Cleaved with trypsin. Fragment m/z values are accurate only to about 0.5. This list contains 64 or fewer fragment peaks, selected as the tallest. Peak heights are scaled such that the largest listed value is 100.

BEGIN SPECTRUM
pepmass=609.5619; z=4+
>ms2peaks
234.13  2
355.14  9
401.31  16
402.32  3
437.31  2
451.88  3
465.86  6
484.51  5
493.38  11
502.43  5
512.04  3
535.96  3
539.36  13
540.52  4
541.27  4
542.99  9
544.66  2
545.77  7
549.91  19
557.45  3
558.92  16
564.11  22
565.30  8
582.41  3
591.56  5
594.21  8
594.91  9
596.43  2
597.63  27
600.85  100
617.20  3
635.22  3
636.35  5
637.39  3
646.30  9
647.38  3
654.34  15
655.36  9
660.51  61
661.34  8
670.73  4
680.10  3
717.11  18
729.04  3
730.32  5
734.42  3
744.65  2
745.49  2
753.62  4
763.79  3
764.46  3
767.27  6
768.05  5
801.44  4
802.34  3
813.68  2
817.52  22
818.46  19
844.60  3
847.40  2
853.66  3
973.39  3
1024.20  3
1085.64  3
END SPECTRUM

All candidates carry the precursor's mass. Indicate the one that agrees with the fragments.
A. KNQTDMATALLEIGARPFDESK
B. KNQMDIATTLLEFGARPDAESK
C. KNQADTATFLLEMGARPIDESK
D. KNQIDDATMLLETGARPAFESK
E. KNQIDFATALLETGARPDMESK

Choice B (KNQMDIATTLLEFGARPDAESK). Per candidate, the matched b and y ions number 7 for A, 25 for B, 12 for C, 8 for D and 8 for E.

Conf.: 99%
Peak annotations:
234.13	y2
646.30	y6
539.36	y10^2
660.51	y12^2
717.11	y13^2
853.66	y16^2
617.20	b5
730.32	b6
801.44	b7
401.31	b7^2
558.92	b10^2
753.62	b13^2
817.52	b15^2
597.63	b16^3
594.91	y11-18^2
647.38	y6 13C